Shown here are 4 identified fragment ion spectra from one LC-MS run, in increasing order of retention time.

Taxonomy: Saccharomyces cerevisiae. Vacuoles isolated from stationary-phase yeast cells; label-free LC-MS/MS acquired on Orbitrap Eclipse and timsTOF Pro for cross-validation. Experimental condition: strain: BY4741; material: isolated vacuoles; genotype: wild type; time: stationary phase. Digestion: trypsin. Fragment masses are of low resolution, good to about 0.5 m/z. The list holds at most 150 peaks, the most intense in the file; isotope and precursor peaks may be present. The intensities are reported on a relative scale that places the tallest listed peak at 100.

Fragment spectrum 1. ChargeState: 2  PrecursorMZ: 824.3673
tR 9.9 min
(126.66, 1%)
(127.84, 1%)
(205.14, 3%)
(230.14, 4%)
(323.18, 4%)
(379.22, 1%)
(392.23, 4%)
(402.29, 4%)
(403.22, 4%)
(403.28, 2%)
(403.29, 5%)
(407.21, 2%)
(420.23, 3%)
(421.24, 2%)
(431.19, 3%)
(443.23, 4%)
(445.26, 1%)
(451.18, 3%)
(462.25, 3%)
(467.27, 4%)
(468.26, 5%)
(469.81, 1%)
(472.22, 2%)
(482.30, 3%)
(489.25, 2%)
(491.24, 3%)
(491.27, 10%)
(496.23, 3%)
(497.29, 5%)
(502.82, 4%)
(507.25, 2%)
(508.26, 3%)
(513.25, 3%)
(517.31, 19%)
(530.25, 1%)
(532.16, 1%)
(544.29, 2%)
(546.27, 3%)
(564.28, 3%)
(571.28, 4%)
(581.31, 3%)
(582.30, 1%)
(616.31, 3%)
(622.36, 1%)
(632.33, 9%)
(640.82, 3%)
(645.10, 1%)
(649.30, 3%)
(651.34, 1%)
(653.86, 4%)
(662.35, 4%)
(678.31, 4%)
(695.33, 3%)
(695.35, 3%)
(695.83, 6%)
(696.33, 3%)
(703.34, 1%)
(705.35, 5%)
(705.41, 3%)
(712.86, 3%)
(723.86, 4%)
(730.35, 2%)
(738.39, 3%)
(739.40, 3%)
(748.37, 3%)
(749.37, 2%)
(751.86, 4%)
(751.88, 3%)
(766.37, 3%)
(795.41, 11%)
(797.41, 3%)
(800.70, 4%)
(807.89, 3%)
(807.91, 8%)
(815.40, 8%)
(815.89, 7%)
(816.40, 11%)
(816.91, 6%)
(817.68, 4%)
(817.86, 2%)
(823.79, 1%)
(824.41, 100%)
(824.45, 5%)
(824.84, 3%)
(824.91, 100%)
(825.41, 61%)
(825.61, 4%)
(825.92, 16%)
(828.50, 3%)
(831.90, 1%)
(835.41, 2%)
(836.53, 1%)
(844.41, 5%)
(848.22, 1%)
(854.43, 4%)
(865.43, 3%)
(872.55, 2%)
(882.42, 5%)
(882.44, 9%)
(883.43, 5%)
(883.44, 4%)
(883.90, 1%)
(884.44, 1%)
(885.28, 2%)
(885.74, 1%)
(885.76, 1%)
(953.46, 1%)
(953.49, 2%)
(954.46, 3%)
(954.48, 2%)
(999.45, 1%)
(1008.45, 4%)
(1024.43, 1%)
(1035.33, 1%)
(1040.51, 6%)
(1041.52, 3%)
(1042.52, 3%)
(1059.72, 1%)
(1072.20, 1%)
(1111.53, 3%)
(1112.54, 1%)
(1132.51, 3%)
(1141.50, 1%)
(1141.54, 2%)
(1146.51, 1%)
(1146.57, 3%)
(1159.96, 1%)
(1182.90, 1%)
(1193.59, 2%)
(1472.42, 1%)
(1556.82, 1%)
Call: FGSQSTSASYDDVQR
Confidence: 0.99
What each peak is: y3 = 402.29; y4 = 517.31; y5 = 632.33; y6 = 795.41; y7 = 882.44; y8 = 953.49; y9 = 1040.51; y10 = 1141.54; y10²⁺ = 571.28; b2 = 205.14; b4 = 420.23; b5 = 507.25; b7 = 695.33; b8 = 766.37; y7-NH3 = 865.43; b4-NH3 = 403.29; b5-H2O = 489.25; b7-NH3 = 678.31; b8-H2O = 748.37; b9-H2O = 835.41; b10-NH3 = 999.45; a4 = 392.23; a8 = 738.39; prec-H2O²⁺ = 815.40; b9-H2O 13C = 836.53; y7 13C = 883.43; y9 13C = 1041.52

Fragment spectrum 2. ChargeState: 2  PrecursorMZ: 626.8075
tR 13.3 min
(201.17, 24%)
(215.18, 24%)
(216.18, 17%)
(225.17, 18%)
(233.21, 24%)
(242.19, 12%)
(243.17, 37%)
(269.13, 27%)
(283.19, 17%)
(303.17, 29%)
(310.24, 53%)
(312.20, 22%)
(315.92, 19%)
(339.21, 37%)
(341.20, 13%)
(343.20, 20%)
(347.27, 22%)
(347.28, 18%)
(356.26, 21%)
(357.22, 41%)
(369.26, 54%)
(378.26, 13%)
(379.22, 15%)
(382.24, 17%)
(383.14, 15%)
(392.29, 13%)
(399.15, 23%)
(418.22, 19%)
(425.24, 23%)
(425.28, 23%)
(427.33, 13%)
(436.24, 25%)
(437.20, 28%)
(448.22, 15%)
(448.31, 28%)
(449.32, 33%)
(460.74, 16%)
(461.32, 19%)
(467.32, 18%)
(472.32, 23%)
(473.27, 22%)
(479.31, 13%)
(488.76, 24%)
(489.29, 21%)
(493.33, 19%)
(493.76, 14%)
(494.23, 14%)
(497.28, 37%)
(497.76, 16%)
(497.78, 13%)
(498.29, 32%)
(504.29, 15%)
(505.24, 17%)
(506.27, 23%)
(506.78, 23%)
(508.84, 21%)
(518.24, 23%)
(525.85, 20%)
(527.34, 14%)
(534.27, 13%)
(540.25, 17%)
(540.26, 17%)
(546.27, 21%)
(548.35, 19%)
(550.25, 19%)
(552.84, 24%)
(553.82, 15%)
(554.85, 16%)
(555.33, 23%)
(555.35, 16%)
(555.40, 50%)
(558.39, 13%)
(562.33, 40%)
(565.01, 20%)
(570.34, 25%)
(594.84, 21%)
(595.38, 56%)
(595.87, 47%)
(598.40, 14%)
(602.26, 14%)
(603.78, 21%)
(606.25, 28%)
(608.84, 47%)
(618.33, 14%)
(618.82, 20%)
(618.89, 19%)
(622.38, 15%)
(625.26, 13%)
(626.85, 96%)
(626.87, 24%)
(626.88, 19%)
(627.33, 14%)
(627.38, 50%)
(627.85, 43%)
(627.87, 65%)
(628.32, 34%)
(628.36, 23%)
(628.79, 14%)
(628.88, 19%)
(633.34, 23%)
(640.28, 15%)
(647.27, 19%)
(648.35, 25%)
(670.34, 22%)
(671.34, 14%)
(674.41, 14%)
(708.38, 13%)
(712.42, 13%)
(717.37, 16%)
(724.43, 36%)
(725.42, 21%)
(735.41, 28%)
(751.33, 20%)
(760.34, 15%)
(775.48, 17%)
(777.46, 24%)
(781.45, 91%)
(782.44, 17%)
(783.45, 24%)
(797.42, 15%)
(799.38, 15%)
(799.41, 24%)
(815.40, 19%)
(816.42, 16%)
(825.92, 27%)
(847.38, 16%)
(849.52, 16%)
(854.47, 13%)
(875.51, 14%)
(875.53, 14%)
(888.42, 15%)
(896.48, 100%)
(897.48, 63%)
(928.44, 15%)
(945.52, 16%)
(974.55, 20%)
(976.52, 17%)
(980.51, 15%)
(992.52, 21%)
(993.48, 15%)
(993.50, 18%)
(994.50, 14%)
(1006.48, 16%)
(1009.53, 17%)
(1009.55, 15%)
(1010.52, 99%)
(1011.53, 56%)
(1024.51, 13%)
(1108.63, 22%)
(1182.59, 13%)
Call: EINN[+0.9840]GEFTSIK
Confidence: 0.99
What each peak is: y3 = 347.27; y4 = 448.31; y5 = 595.38; y6 = 724.43; y7 = 781.45; y8 = 896.48; y9 = 1010.52; y10²⁺ = 562.33; b2 = 243.17; b3 = 357.22; b4 = 472.32; y2-H2O = 242.19; b2-H2O = 225.17; b3-H2O = 339.21; b6-H2O = 640.28; b8-H2O = 888.42; a2 = 215.18; y6 13C = 725.42; y7 13C = 782.44; y8 13C = 897.48; y9 13C = 1011.53

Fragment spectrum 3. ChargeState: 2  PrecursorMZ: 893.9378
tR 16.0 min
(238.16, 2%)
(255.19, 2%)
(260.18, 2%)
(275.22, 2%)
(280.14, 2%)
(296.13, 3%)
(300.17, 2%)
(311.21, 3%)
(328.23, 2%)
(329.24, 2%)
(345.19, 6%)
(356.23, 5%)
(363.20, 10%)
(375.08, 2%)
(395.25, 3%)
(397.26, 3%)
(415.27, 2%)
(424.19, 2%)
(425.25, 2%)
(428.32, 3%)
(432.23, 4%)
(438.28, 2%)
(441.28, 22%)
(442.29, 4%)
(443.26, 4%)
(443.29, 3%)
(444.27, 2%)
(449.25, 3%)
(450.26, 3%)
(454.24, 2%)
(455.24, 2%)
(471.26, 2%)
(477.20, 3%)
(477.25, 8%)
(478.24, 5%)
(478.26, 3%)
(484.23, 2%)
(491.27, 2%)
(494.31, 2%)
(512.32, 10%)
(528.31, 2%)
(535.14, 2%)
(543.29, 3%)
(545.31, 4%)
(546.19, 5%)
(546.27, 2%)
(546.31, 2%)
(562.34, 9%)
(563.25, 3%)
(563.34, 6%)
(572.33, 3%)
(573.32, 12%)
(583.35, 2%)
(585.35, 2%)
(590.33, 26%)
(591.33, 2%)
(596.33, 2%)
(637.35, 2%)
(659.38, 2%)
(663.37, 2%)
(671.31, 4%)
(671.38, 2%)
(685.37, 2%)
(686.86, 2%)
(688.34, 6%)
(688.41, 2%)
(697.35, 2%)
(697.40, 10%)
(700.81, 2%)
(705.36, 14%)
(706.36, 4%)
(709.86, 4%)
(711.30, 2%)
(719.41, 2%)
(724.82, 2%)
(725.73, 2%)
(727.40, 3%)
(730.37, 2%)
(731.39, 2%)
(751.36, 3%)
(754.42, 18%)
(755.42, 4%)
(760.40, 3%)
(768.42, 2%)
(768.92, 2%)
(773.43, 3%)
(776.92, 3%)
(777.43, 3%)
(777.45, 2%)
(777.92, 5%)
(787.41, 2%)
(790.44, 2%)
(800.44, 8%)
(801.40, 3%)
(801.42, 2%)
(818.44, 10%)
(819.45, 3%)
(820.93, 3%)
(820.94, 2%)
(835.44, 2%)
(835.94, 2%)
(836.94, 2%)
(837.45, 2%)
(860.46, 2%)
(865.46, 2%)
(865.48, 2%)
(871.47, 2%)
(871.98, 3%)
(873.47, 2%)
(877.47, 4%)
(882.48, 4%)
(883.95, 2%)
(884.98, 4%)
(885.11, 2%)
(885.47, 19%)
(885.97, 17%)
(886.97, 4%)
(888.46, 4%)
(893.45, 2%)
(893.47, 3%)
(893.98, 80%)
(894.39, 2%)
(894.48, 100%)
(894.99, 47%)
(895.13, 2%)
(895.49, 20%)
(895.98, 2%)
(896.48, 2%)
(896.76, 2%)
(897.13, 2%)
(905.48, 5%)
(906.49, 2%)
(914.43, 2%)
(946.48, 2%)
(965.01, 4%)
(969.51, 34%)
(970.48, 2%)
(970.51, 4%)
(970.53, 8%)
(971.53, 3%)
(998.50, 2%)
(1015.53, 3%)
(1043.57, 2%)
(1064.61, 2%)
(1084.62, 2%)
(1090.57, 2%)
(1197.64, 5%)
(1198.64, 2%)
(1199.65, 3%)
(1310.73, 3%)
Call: FSQNIDLSQGNAASVHV
Confidence: 0.99
What each peak is: y2 = 255.19; y4 = 441.28; y5 = 512.32; y6 = 583.35; y7 = 697.40; y8 = 754.42; y9 = 882.48; y10 = 969.51; y12 = 1197.64; y13 = 1310.73; b3 = 363.20; b4 = 477.25; b5 = 590.33; b6 = 705.36; b7 = 818.44; b8 = 905.48; b10 = 1090.57; y5-H2O = 494.31; y9-NH3 = 865.46; y11-H2O = 1064.61; b3-H2O = 345.19; b5-H2O = 572.33; b5-NH3 = 573.32; b6-NH3 = 688.34; b7-H2O = 800.44; b8-NH3 = 888.46; b9-H2O = 1015.53; a4 = 449.25; a5 = 562.34; a7 = 790.44; a8 = 877.47; prec-H2O²⁺ = 884.98; y4 13C = 442.29; b5 13C = 591.33; b6 13C = 706.36; y8 13C = 755.42; b7 13C = 819.45; b8 13C = 906.49; y10 13C = 970.48; y12 13C = 1198.64

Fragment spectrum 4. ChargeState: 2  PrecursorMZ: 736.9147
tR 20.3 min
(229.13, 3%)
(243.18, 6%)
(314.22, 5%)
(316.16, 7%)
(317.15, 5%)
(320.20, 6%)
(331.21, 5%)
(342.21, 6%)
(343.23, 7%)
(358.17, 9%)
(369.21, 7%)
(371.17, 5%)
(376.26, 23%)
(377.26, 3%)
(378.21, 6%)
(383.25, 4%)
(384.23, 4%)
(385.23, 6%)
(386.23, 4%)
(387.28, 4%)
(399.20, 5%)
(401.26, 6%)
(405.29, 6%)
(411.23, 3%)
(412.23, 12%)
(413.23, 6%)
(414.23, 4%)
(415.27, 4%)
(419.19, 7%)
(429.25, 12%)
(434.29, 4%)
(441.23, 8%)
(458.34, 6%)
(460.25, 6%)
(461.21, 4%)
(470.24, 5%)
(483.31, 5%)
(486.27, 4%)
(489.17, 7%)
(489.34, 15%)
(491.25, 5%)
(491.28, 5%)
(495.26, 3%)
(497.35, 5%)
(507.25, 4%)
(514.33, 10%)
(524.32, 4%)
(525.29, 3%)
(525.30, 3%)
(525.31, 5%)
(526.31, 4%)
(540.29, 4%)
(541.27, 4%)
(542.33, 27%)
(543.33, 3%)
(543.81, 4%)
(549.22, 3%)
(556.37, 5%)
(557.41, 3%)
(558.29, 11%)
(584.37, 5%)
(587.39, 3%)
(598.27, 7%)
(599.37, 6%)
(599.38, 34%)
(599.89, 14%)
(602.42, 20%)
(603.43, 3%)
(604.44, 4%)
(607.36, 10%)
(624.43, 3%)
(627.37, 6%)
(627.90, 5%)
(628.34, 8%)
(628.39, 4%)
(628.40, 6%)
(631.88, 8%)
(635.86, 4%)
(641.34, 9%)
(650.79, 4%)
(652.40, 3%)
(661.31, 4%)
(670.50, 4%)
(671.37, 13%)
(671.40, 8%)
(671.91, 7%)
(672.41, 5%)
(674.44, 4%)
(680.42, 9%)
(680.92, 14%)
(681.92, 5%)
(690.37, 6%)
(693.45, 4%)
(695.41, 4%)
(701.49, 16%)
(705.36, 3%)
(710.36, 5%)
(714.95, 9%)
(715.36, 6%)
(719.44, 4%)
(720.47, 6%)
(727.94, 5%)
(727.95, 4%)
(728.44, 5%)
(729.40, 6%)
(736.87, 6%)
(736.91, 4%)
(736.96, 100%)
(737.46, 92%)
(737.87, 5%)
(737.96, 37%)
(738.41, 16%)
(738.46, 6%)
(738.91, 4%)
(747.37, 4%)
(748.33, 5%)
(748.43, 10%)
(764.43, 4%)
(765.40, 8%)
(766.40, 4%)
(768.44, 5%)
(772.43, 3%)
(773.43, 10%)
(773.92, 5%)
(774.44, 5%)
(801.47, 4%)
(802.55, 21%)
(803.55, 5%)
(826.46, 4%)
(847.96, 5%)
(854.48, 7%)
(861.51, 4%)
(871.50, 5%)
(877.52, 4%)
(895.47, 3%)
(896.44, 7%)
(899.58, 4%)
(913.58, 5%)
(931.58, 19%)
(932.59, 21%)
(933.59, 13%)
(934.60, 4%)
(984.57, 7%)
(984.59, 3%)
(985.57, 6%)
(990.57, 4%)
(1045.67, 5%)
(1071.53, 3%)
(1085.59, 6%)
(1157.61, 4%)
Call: ISGGNIETVLLGTAK
Confidence: 0.90
What each peak is: y4 = 376.26; y5 = 489.34; y6 = 602.42; y7 = 701.49; y8 = 802.55; y9 = 931.58; b5 = 429.25; b6 = 542.33; b7 = 671.37; b8 = 772.43; b9 = 871.50; b10 = 984.57; b5-H2O = 411.23; b5-NH3 = 412.23; b6-H2O = 524.32; b6-NH3 = 525.31; b9-NH3 = 854.48; a5 = 401.26; prec-H2O²⁺ = 727.94; y4 13C = 377.26; b6 13C = 543.33; y6 13C = 603.43; y8 13C = 803.55